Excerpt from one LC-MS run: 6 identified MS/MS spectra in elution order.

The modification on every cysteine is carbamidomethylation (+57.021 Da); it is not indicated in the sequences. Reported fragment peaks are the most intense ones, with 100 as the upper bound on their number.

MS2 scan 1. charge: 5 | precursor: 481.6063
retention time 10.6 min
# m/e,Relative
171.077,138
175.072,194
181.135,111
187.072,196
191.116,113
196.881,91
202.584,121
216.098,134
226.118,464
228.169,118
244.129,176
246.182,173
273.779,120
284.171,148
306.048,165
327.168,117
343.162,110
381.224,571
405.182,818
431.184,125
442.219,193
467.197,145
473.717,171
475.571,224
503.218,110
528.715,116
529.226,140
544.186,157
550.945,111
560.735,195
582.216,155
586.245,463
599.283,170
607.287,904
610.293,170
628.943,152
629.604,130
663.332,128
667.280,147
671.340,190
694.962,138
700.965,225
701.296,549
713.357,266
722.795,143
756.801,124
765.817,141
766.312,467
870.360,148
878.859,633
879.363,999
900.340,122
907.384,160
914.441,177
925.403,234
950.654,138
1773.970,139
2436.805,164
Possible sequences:
  GASSTDKPESDDCKGEEDNPHK with an M+1 precursor	0.99
Cleavages seen: 11 of 21
Fragment annotation: 191.12 [y3 2+], 216.10 [b3], 284.17 [y2], 381.22 [y3], 405.18 [y10 3+], 529.23 [b11-H2O 2+], 544.19 [internal PESDD], 586.25 [y15 3+], 610.29 [y5], 628.94 [y16 3+], 667.28 [y17 3+], 700.97 [y18 3+], 701.30 [y18 3+ M+1], 756.80 [y13-H2O 2+], 765.82 [y13 2+], 878.86 [y15 2+], 879.36 [y15 2+ M+1], 907.38 [y8-H2O], 925.40 [y8]

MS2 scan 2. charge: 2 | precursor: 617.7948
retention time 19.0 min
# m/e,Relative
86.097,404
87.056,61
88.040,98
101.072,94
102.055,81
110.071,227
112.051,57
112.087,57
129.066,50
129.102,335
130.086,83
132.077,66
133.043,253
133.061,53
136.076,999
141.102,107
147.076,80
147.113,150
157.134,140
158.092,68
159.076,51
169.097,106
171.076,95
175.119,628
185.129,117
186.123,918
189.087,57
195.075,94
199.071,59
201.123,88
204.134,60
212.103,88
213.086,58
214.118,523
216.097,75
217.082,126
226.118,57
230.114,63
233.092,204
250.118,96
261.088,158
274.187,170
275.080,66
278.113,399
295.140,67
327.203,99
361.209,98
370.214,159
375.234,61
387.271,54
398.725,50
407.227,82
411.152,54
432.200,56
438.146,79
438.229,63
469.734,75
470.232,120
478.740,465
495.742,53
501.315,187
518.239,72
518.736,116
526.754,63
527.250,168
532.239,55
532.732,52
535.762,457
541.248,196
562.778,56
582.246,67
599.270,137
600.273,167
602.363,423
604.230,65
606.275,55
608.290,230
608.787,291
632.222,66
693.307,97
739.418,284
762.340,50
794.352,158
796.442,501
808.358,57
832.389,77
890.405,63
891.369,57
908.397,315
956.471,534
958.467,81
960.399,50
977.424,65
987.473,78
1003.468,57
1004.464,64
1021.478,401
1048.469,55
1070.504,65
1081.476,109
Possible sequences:
  YNCGHTNIVR with an M+1 precursor	0.99
Cleavages seen: 9 of 9
Fragment annotation: 86.10 [imm. L/I], 87.06 [imm. N], 110.07 [imm. H], 112.09 [imm. R-NH3], 133.04 [imm. C(cam)], 136.08 [imm. Y], 158.09 [y1-NH3], 175.12 [y1], 216.10 [internal TN], 250.12 [a2], 261.09 [b2-NH3], 274.19 [y2], 275.08 [internal NC], 278.11 [b2], 327.20 [internal NIV], 361.21 [y6-H2O 2+], 370.21 [y6 2+], 387.27 [y3], 398.73 [y7 2+], 438.15 [b3], 469.73 [y8-H2O 2+], 470.23 [y8-H2O 2+ M+1], 478.74 [y8 2+], 501.32 [y4], 526.75 [y9-H2O 2+], 527.25 [y9-NH3 2+], 535.76 [y9 2+], 602.36 [y5], 604.23 [a5], 608.29 [prec-H2O 2+], 608.79 [prec-H2O 2+ M+1], 632.22 [b5], 739.42 [y6], 796.44 [y7], 956.47 [y8], 960.40 [b8]

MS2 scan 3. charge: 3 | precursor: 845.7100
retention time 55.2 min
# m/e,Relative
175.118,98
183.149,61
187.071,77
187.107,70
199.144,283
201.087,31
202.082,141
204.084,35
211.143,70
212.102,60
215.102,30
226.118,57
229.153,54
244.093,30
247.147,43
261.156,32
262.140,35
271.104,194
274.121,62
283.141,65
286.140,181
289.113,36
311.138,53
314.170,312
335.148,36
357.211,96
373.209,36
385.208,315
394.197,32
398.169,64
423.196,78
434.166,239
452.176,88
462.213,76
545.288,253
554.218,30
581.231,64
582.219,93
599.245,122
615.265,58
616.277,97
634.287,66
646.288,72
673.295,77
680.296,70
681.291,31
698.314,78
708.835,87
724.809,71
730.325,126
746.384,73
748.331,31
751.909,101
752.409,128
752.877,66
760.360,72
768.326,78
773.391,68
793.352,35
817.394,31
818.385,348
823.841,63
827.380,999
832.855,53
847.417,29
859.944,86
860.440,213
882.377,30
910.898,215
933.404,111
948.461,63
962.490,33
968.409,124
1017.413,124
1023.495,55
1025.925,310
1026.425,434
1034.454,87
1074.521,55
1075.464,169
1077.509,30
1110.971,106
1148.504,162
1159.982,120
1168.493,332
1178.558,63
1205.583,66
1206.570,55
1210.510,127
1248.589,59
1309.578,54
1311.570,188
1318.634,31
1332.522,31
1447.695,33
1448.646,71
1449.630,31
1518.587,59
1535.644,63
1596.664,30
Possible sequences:
  VVDAVDN[+0.9840]GVESHYNTDGSEPICR with an M+1 precursor	0.90
Cleavages seen: 18 of 22
Fragment annotation: 175.12 [y1], 199.14 [b2], 286.14 [internal VDA], 314.17 [b3], 335.15 [y2], 357.21 [a4], 385.21 [b4], 545.29 [y4], 724.81 [y12 2+], 768.33 [y13 2+], 818.39 [y7], 823.84 [y14-H2O 2+], 832.86 [y14 2+], 882.38 [y15 2+], 910.90 [y16 2+], 933.40 [y8], 968.41 [y17 2+], 1017.41 [y9-NH3], 1025.93 [y18 2+], 1026.43 [y18 2+ M+1], 1034.45 [y9], 1075.46 [y19 2+], 1110.97 [y20 2+], 1148.50 [y10], 1159.98 [y21-NH3 2+], 1168.49 [y21 2+], 1311.57 [y11], 1448.65 [y12], 1535.64 [y13]

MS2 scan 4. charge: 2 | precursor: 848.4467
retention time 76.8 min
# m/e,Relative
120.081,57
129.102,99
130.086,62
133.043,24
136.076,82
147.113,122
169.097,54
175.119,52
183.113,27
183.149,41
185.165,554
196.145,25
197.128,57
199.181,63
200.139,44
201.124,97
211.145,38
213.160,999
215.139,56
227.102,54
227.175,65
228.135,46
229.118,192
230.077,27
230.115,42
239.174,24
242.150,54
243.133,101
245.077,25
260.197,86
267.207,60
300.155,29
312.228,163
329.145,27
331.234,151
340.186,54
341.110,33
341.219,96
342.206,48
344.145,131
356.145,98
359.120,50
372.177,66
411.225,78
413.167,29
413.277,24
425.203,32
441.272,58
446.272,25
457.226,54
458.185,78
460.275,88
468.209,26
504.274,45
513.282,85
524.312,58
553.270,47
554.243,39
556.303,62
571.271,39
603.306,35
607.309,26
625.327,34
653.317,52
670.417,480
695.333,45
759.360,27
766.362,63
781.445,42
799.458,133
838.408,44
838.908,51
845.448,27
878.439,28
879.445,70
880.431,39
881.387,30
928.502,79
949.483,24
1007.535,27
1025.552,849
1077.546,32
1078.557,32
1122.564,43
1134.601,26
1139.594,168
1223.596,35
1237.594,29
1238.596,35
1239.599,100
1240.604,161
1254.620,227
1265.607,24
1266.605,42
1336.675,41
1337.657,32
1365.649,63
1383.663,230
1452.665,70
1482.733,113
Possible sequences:
  VLVEDNPEEPLEALK with an M+1 precursor	0.99
Cleavages seen: 12 of 14
Fragment annotation: 129.10 [y1-H2O], 130.09 [y1-NH3], 147.11 [y1], 183.15 [internal PL-CO], 185.17 [a2], 201.12 [internal VE-CO], 211.15 [internal PL], 213.16 [b2], 215.14 [internal LE-CO], 227.10 [internal PE], 229.12 [internal VE], 230.08 [internal DN], 243.13 [internal LE], 245.08 [internal ED], 260.20 [y2], 312.23 [b3], 331.23 [y3], 340.19 [internal EPL], 341.11 [internal EDN-H2O], 344.15 [internal VED], 356.15 [internal PEE], 359.12 [internal EDN], 411.23 [internal PLEA], 413.28 [a4], 441.27 [b4], 457.23 [internal LVED], 458.19 [internal VEDN], 460.28 [y4], 504.27 [y9-H2O 2+], 513.28 [y9 2+], 556.30 [b5], 653.32 [b6-NH3], 670.42 [y6], 781.45 [y7-H2O], 799.46 [y7], 928.50 [y8], 1007.54 [y9-H2O], 1025.55 [y9], 1122.56 [y10-NH3], 1139.59 [y10], 1237.59 [y11-NH3], 1238.60 [y11-NH3 M+1], 1254.62 [y11], 1365.65 [y12-H2O], 1383.66 [y12], 1482.73 [y13]

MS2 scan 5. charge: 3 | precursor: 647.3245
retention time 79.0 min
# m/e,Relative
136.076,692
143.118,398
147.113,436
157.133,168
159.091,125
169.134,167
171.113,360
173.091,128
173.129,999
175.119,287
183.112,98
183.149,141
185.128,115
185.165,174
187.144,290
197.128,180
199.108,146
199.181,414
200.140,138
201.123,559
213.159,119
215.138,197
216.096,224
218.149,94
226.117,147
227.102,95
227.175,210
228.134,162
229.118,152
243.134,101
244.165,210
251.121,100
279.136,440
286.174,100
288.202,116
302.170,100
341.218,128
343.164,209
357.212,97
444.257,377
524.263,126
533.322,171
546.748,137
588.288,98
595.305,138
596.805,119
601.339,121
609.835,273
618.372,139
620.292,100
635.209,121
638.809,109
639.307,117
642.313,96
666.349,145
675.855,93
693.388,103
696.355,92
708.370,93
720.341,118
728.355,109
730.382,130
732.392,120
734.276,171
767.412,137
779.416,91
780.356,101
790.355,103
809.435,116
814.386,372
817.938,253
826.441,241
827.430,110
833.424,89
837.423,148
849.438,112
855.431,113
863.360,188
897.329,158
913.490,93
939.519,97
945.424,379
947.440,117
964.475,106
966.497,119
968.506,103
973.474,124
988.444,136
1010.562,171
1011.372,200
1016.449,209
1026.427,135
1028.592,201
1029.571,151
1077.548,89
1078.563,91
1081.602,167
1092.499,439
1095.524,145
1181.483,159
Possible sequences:
  DGMTALMHAAIGSHADIVK with an M+2 precursor	0.85
Cleavages seen: 9 of 18
Fragment annotation: 147.11 [y1], 609.84 [y12 2+], 666.35 [y13-H2O 2+], 767.41 [y15 2+], 790.36 [b16 2+], 817.94 [y16 2+], 826.44 [y8], 939.52 [y9], 1010.56 [y10], 1081.60 [y11]

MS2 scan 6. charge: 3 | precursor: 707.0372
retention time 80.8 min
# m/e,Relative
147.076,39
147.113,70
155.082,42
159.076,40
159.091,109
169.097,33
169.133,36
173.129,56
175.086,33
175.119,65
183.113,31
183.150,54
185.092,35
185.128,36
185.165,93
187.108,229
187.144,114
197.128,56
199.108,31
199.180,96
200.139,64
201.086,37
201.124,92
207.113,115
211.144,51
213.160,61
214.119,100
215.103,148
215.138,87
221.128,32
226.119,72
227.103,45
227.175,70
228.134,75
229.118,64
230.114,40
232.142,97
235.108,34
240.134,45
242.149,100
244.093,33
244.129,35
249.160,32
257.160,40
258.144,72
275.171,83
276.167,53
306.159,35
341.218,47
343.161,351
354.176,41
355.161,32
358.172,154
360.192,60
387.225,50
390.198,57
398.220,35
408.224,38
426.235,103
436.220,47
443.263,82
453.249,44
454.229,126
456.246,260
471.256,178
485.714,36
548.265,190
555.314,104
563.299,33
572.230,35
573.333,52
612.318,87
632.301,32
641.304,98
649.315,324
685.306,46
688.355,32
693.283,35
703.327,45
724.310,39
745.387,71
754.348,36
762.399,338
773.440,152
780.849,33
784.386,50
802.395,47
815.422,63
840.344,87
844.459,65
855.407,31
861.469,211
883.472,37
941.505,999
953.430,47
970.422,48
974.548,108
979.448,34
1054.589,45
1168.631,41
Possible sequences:
  DVQLVSASDTQLVITGTDQK with an M+1 precursor	0.99
Cleavages seen: 12 of 19
Fragment annotation: 147.11 [y1], 187.11 [a2], 215.10 [b2], 257.16 [y2-H2O], 258.14 [y2-NH3], 275.17 [y2], 341.22 [internal VQL], 343.16 [b3], 390.20 [y3], 456.25 [b4], 548.27 [y5], 555.31 [b5], 649.32 [y6], 762.40 [y7], 861.47 [y8], 974.55 [y9]

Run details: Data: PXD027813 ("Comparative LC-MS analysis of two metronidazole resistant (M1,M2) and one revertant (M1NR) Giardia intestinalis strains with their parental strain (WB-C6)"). Derived from Giardia lamblia ATCC 50803. Proteomic comparison of two UV-mutagenesis-derived, in vitro selected metronidazole-resistant Giardia intestinalis lines (M1, M2) and a spontaneous sensitive revertant (M1NR) with their parental line WB-C6, to find changes underlying metronidazole resistance. Four replicates per line were grown without metronidazole; M1 was also grown with 20 µM metronidazole. Recorded for this sample: material: trophozoite cells; medium: TYI-S-33; strain: WB-C6; genotype: parental, metronidazole sensitive. Proteins were digested with trypsin. Acquisition: HCD on Q Exactive Plus.